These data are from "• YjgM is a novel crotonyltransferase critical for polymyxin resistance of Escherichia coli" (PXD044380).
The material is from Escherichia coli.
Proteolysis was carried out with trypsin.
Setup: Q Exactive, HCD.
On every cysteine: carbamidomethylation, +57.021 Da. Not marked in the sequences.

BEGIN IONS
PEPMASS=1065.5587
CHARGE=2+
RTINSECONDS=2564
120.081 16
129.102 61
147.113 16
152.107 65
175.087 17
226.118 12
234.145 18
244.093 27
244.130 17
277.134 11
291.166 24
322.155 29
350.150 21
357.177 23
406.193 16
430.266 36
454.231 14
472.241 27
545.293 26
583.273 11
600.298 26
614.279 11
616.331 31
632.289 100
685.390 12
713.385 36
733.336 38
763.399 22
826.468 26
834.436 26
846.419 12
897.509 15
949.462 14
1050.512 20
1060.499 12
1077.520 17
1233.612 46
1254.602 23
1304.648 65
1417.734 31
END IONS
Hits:
#1 LDKDQLIAGVQDAFADK[Crotonyl]SK: 0.99
Mods: crotonylation on K17 | Molecular formula: C94H152N24O32 | Calculated mass: 2129.1004 Da | Matched intensity: 63% | Species: Escherichia coli
Peak annotations:
1304.648  y12
129.102  y1-H2O
1233.612  y11
713.385  b6
430.266  y3
1417.734  y13
616.331  y5
244.093  DQ internal
472.241  b4
834.436  y7
600.298  b5
826.468  b7
545.293  y4
357.177  DQL internal
763.399  y6
234.145  y2
1077.520  y9
244.130  DK internal
120.081  immonium F
147.113  y1
897.509  b8
454.231  b4-H2O
949.462  y8
685.390  a6
1060.499  y9-NH3
583.273  b5-NH3